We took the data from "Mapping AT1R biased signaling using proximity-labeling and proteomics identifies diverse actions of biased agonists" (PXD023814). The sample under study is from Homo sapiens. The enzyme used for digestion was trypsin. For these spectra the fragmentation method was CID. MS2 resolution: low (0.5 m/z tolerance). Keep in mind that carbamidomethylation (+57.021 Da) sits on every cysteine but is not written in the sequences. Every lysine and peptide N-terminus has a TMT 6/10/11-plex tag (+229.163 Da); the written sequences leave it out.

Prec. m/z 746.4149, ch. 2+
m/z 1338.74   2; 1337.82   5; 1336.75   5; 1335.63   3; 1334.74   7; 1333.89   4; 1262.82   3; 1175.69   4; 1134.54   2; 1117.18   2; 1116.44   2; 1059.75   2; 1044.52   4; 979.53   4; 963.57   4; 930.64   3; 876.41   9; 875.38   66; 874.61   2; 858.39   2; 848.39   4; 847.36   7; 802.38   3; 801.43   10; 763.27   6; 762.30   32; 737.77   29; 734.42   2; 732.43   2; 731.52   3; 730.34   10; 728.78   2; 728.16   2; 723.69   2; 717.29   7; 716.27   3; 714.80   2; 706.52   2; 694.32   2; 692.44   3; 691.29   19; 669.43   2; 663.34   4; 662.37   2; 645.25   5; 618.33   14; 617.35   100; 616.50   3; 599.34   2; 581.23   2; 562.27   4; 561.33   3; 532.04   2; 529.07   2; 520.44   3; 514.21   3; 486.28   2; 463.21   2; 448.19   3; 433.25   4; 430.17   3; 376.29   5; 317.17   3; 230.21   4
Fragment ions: 376.29 = y1 +K; 433.25 = y2 +G; 617.35 = y4 +PS; 730.34 = y5 +I; 801.43 = y6 +A; 930.64 = y7 +E; 1044.52 = y8 +N; 1175.69 = y9 +M; 317.17 = b1 +S; 448.19 = b2 +M; 562.27 = b3 +N; 691.29 = b4 +E; 762.30 = b5 +A; 875.38 = b6 +I; 430.17 = b2-H2O; 858.39 = b6-NH3; 663.34 = a4; 847.36 = a6; 618.33 = y4 13C; 692.44 = b4 13C; 731.52 = y5 13C; 763.27 = b5 13C; 802.38 = y6 13C; 876.41 = b6 13C
Best hit: SMNEAIPSGK, probability 99%
Modified residues: only the fixed ones | Calculated mass: 1490.8169 Da | Explained intensity: 70% | Cleavages seen: 8 of 9 | From protein: Kin of IRRE-like protein 1 (KIRREL1, Q96J84) | Position in protein: 202-211 | Taxon: Homo sapiens | Measured neutral mass: 1490.815 Da | Residues whose order the peaks leave open: P7-S8